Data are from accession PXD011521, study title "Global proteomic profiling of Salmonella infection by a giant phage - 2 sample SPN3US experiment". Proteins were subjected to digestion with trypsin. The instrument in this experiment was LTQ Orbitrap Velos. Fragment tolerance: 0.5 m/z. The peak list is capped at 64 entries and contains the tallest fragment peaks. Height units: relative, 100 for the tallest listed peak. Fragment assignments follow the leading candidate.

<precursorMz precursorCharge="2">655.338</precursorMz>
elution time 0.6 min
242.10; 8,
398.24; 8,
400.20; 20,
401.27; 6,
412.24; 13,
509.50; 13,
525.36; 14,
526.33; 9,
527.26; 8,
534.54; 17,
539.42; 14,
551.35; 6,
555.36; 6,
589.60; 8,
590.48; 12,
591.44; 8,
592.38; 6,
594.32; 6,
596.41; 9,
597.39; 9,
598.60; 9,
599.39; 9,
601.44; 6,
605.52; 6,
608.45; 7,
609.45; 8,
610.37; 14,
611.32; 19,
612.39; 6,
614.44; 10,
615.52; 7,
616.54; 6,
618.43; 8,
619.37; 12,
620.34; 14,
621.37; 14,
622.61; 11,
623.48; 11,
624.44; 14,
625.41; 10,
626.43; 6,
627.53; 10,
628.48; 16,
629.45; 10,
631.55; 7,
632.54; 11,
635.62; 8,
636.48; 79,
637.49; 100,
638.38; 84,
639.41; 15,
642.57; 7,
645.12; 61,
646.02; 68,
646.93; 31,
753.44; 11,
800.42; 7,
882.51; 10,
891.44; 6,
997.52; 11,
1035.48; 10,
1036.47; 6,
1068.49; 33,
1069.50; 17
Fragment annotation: 646.02: precursor-18^2; 1068.49: y9; 400.20: a4; 1069.50: y9 isotope; 525.36: y4; 412.24: y3; 753.44: y6; 997.52: y8; 1035.48: b9; 882.51: y7; 242.10: b2; 1036.47: b9 isotope
Possible sequences:
* LQADEVQ(deam)LHQK: 0.95
Mods: deamidation on Q7
Chemical formula: C56H92N16O20
Backbone bonds with an ion: 7 of 10